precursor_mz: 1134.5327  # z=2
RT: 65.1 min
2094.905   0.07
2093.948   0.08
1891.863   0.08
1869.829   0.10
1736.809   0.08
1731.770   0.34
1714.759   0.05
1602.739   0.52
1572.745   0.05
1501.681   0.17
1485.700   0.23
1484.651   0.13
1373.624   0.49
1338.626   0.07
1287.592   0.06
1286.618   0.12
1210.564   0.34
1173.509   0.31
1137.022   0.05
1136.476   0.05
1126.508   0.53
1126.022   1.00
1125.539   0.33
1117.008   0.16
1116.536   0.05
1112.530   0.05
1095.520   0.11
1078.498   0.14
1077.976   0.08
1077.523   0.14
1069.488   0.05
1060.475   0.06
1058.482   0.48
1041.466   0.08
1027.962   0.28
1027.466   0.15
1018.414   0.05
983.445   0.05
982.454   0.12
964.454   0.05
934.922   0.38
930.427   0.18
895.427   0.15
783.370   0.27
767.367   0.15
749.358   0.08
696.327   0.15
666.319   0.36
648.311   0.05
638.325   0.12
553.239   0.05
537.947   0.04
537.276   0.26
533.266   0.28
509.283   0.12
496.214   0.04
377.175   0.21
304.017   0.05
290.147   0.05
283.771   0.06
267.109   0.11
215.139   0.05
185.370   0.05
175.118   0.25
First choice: LTGQHETQSIDQFSYGVSDR
ID confidence: firm, 99%
Mods: none | Elemental formula: C96H146N28O36 | Precursor mass error: +2.4 ppm | Intensity explained: 84% | Bond coverage: 17 of 19 | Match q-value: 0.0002 | Observed mass: 2267.051 Da | Order not shown by the fragments: G3-Q4, G16-V17
Identified fragments: y1 (175.118); b2 (215.139); int(HE) (267.109); y2 (290.147); y3 (377.175); int(QHET) (496.214); a5 (509.283); y5 (533.266); b5 (537.276); a6 (638.325); b6-H2O (648.311); b6 (666.319); y6 (696.327); b7-H2O (749.358); b7 (767.367); y7 (783.370); b8 (895.427); y8 (930.427); y16++ (934.922); b9-H2O (964.454); b9 (982.454); y18++ (1027.466); y18++ isotope (1027.962); y9-NH3 (1041.466); y9 (1058.482); y19-NH3++ (1069.488); b10-H2O (1077.523); y19++ (1077.976); b10-NH3 (1078.498); precursor-H2O++ (1125.539); precursor-NH3++ (1126.022); y10 (1173.509); b11 (1210.564); y11 (1286.618); b12 (1338.626); y12 (1373.624); y13-NH3 (1484.651); b13 (1485.700); y13 (1501.681); b14 (1572.745); y14 (1602.739); y15-NH3 (1714.759); y15 (1731.770); b17 (1891.863); b19 (2093.948)

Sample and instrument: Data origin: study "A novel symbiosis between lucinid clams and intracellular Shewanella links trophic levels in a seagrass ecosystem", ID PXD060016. Sample details: organism: Loripes orbiculatus with symbionts (Candidatus Thiodiazotropha taylori, Shewanella sp.); material: gill tissue; setting: intertidal seagrass sediment. The enzyme used for digestion was trypsin. Spectra from Q Exactive HF, fragmentation method HCD.